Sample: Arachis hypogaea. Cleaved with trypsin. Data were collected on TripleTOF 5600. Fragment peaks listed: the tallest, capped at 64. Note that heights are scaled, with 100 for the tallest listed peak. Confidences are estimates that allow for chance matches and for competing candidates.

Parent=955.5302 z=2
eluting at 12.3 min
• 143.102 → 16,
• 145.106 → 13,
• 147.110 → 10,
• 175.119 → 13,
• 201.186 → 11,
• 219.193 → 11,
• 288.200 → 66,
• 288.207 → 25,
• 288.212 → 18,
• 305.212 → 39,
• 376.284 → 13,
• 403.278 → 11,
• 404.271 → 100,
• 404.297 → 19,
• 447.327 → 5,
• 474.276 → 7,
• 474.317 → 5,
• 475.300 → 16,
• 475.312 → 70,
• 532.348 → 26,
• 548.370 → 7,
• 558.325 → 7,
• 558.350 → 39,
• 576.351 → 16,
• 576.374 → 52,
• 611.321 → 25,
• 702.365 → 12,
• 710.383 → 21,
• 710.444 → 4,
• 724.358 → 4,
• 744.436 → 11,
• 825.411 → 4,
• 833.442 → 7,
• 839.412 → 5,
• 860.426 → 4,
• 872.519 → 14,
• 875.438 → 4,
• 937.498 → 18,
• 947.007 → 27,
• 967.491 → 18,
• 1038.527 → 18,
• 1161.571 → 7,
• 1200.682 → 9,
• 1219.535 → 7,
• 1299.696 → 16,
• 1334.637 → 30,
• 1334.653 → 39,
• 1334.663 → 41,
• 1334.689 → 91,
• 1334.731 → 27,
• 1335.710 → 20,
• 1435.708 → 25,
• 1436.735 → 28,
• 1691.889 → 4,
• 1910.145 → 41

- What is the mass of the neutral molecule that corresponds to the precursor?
  Multiplying (m/z − 1.00728) by 2 gives a neutral mass of 1909.046 Da.

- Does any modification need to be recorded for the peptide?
  Yes, modified as follows: an iTRAQ 8-plex tag on the N-terminus.

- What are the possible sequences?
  {"(itraq8)-VATPAQAQEVHADLR": "confident, 99%"}

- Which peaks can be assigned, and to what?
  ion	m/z
y1 +R	175.12
y2 +L	288.20
y4 +AD	474.28
y5 +H	611.32
y6 +V	710.38
y8 +QE	967.49
y9 +A	1038.53
y12 +PAQ	1334.69
y13 +T	1435.71
b1 +(itraq8)-V	404.27
b2 +A	475.31
b3 +T	576.37
b6 +PAQ	872.52
b10	1299.70
b3-H2O	558.35
a1	376.28
a2	447.33
a3	548.37
prec-NH3(2+)	947.01
tag ion	305.21

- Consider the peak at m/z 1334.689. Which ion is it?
  At m/z 1334.689 the ion is y12, which denotes the last 12 residues (PAQAQEVHADLR), charge 1+.